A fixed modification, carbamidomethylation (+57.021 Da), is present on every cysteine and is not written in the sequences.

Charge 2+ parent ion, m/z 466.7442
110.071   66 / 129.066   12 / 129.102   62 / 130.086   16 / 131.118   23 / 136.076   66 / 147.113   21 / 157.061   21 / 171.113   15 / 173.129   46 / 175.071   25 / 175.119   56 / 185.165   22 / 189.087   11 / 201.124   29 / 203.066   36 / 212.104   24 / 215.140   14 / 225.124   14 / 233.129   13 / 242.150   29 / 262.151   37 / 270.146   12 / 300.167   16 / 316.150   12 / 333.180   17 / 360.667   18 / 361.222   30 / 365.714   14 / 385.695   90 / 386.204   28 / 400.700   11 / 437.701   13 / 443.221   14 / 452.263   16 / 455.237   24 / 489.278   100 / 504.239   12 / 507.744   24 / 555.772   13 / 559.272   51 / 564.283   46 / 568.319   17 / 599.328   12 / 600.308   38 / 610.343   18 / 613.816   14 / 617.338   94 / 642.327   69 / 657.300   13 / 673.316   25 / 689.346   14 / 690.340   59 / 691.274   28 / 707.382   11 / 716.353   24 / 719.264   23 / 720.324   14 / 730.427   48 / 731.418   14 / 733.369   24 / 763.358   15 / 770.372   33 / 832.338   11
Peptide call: SDLQQVSR, firm, 99%
Modifications: none
Calculated monoisotopic mass: 931.4723 Da
Share of listed intensity explained: 28%
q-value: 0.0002
Protein's organism: Mus musculus
Specificity: one end was not made by the enzyme
Annotation:
* 175.071 = a2
* 175.119 = y1
* 203.066 = b2
* 262.151 = y2
* 300.167 = y5-H2O++
* 316.150 = b3
* 361.222 = y3
* 365.714 = y6++
* 489.278 = y4
* 599.328 = y5-H2O
* 600.308 = y5-NH3
* 617.338 = y5
* 730.427 = y6

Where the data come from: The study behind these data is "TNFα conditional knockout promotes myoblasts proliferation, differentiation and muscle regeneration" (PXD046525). This sample is of Mus musculus origin. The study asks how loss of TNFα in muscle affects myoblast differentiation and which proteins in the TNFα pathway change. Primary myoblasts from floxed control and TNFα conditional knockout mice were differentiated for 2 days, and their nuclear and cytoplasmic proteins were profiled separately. Sample conditions: material: primary myoblasts; genotype: floxed control (Tnf flox); time: 2 days differentiation; extract: cytoplasmic protein fraction. Digestion protease: trypsin. Recorded with HCD fragmentation (instrument: Orbitrap Exploris 480).